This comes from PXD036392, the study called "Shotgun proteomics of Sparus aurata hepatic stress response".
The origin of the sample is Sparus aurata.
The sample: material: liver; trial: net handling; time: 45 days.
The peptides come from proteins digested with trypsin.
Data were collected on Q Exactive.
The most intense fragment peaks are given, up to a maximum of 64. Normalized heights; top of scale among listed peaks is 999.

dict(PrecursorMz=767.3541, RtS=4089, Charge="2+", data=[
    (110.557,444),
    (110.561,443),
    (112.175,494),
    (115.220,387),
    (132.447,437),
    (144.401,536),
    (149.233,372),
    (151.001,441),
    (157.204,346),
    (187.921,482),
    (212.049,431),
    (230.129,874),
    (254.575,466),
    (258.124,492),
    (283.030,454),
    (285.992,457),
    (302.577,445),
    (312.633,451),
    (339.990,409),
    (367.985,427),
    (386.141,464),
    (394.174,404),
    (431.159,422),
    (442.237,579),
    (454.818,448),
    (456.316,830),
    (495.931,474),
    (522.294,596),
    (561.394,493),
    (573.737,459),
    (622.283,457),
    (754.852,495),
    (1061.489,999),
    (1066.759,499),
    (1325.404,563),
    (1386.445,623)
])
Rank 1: WATNPDNLVESC(+57.02)K
Confidence: 0.90
Mods: carbamidomethylation on C12
Formula: C65H100N18O23S
Error: +0.5 ppm
Matched intensity: 18%
Backbone bonds with an ion: 4 of 12
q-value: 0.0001
From protein: Synaptophysin-like 2a (sypl2a, A0A671UBG5)
Organism: Sparus aurata
Measured neutral mass: 1532.694 Da
Order taken from the database: W1-A2, T3-N4, P5-L8, V9-E10, S11-K13
Peak identities:
* 1061.49 = y(9)
* 230.13 = a(2)
* 258.12 = b(2)
* 622.28 = y(5)
* 394.17 = y(3)